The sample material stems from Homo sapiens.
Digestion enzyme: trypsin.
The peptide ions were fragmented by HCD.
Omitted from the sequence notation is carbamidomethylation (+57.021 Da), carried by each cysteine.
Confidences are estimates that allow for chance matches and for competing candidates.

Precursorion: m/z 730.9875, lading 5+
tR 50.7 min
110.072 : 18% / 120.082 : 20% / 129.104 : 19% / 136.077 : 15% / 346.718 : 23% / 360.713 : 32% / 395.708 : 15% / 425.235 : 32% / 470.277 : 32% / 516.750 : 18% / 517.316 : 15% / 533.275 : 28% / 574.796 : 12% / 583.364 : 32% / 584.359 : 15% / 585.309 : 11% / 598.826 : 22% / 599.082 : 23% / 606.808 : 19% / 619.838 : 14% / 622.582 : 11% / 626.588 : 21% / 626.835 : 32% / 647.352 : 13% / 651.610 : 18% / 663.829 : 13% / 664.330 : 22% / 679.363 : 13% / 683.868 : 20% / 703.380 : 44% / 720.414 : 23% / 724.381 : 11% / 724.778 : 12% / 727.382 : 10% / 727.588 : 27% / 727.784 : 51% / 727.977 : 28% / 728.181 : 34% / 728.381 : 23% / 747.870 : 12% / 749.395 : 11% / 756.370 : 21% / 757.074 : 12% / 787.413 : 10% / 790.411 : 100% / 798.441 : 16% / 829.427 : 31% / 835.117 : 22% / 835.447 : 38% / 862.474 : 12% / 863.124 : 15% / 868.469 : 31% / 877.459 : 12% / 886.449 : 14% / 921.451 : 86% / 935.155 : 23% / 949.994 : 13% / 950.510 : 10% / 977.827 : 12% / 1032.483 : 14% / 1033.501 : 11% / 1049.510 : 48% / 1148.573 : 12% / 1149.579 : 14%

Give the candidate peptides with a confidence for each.
ARIELHETDFNGQKLKLYFAQVQMSGEVRDK
P(correct): 99%

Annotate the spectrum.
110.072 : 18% [imm. H] / 120.082 : 20% [imm. F] / 129.104 : 19% [y1-H2O+] / 136.077 : 15% [imm. Y] / 346.718 : 23% [?] / 360.713 : 32% [b6++] / 395.708 : 15% [y7++] / 425.235 : 32% [b7++] / 470.277 : 32% [b4+] / 516.750 : 18% [y9-NH3++] / 517.316 : 15% [y4+] / 533.275 : 28% [b9++] / 574.796 : 12% [y10++] / 583.364 : 32% [b5+] / 584.359 : 15% [?] / 585.309 : 11% [?] / 598.826 : 22% [?] / 599.082 : 23% [?] / 606.808 : 19% [b10++] / 619.838 : 14% [?] / 622.582 : 11% [?] / 626.588 : 21% [?] / 626.835 : 32% [?] / 647.352 : 13% [?] / 651.610 : 18% [?] / 663.829 : 13% [b11++] / 664.330 : 22% [?] / 679.363 : 13% [?] / 683.868 : 20% [?] / 703.380 : 44% [y6+] / 720.414 : 23% [b6+] / 724.381 : 11% [?] / 724.778 : 12% [?] / 727.382 : 10% [precursor-H2O^5] / 727.588 : 27% [precursor-NH3^5] / 727.784 : 51% [precursor-NH3^5 iso1] / 727.977 : 28% [?] / 728.181 : 34% [?] / 728.381 : 23% [?] / 747.870 : 12% [y13++] / 749.395 : 11% [?] / 756.370 : 21% [b13++] / 757.074 : 12% [?] / 787.413 : 10% [?] / 790.411 : 100% [y7+] / 798.441 : 16% [?] / 829.427 : 31% [?] / 835.117 : 22% [b21+++] / 835.447 : 38% [b21+++ iso1] / 862.474 : 12% [?] / 863.124 : 15% [?] / 868.469 : 31% [?] / 877.459 : 12% [?] / 886.449 : 14% [?] / 921.451 : 86% [y8+] / 935.155 : 23% [?] / 949.994 : 13% [y16++] / 950.510 : 10% [b8+] / 977.827 : 12% [y25+++] / 1032.483 : 14% [y9-NH3+] / 1033.501 : 11% [?] / 1049.510 : 48% [y9+] / 1148.573 : 12% [y10+] / 1149.579 : 14% [y10+ iso1]

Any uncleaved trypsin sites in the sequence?
Missed cleavages: 4; C-terminal to R2, K14, K16 and R29.

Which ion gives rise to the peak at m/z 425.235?
The ion b7++ accounts for m/z 425.235: the first 7 residues (ARIELHE), charge 2+.

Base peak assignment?
That's y7+ at m/z 790.411, in other words the last 7 residues (SGEVRDK), charge 1+.